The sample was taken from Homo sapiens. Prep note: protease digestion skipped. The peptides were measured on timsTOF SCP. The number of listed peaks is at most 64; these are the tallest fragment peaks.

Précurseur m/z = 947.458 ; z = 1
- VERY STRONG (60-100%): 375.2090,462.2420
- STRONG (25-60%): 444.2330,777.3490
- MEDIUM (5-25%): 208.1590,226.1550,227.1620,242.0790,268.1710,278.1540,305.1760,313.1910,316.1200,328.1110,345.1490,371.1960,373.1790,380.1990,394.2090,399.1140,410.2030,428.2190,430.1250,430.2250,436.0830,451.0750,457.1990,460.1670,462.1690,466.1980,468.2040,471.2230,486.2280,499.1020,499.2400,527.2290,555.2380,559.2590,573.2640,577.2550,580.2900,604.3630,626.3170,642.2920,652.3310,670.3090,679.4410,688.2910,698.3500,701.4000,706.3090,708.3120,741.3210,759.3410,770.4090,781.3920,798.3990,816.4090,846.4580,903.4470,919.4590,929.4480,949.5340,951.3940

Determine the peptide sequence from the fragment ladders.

The precursor at m/z 947.458 with charge 1+ has a neutral mass of 946.451 Da.

y series, C-terminal residue first, counted from water plus a proton (19.018):
y2 278.1540: +259.1362 = a gap that may be K + M (this step gives no order)
y3 375.2090: +97.0550 = P
y4 462.2420: +87.0330 = S
y5 577.2550: +115.0130 = D
y6 706.3090: +129.0540 = E
y7 777.3490: +71.0400 = A
MH+ exceeds the last y ion by 170.11, corresponding to a gap that may be A + V, or G + L/I (this step gives no order)

b ladder (N-terminus first), start = proton (1.007):
b? 371.1960: +370.1887 = a gap of unknown composition
b? 486.2280: +115.0320 = D
b? 573.2640: +87.0360 = S
b? 670.3090: +97.0450 = P
b? 798.3990: +128.0900 = K
(MH+ - H2O) less the final b ion: 131.05 = M

Partial sequence: [170.11]AEDSPKM.

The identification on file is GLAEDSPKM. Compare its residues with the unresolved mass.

GL accounts for the 170.11 gap (calc. 170.106).
Whole peptide: calculated 946.443 Da, measured 946.451.

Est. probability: 0.99
Explained peaks:
278.1540 y2
375.2090 y3
462.2420 y4
577.2550 y5
706.3090 y6
777.3490 y7
371.1960 b4
486.2280 b5
573.2640 b6
670.3090 b7
798.3990 b8
444.2330 y4-H2O
559.2590 y5-H2O
688.2910 y6-H2O
759.3410 y7-H2O
468.2040 b5-H2O
555.2380 b6-H2O
781.3920 b8-NH3
770.4090 a8
929.4480 prec-H2O
226.1550 int. PK
313.1910 int. SPK
316.1200 int. AED
428.2190 int. DSPK